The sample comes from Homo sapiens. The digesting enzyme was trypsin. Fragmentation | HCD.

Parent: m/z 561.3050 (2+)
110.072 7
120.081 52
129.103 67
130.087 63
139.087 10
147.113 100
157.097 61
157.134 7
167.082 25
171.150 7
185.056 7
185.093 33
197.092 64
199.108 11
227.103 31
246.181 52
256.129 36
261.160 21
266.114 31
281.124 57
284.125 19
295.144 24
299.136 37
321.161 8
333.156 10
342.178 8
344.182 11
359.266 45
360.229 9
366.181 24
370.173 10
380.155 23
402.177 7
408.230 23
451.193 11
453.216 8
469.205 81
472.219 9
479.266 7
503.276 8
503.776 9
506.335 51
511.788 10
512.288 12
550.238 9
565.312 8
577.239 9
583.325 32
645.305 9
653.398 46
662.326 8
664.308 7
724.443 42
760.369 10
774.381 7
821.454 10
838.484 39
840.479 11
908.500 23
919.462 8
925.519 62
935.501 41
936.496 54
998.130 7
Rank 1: [Acetyl]-GPSNAFFLVK
Probability: 0.99
PTMs: acetylation on the N-terminus
Molecular formula: C54H80N12O14
Calculated monoisotopic mass: 1120.5917 Da
Matched intensity: 78%
Cleavages seen: 9 of 9
From protein: Transcriptional enhancer factor TEF-3 (TEAD4, Q15561)
Residues: 288-297
Species: Homo sapiens
Measured neutral mass: 1120.595 Da
Order not fixed by the main ion series: none
Fragment assignments: 120.081 imm. F, 129.103 y1-H2O, 130.087 y1-NH3, 147.113 y1, 157.097 int PS-CO, 167.082 int PS-H2O, 185.093 int PS, 197.092 b2, 246.181 y2, 256.129 a3, 261.160 int FL, 266.114 b3-H2O, 281.124 int PSN-H2O, 284.125 b3, 295.144 int FF, 299.136 int PSN, 333.156 int NAF, 359.266 y3, 360.229 int FLV, 366.181 int AFF, 370.173 int PSNA, 380.155 b4-H2O, 408.230 int FFL, 451.193 b5-H2O, 469.205 b5, 479.266 int AFFL, 503.276 y9-NH3^2, 503.776 y9-NH3^2 13C, 506.335 y4, 511.788 y9^2, 512.288 y9^2 13C, 653.398 y5, 664.308 int PSNAFF, 724.443 y6, 821.454 y7-NH3, 838.484 y7, 925.519 y8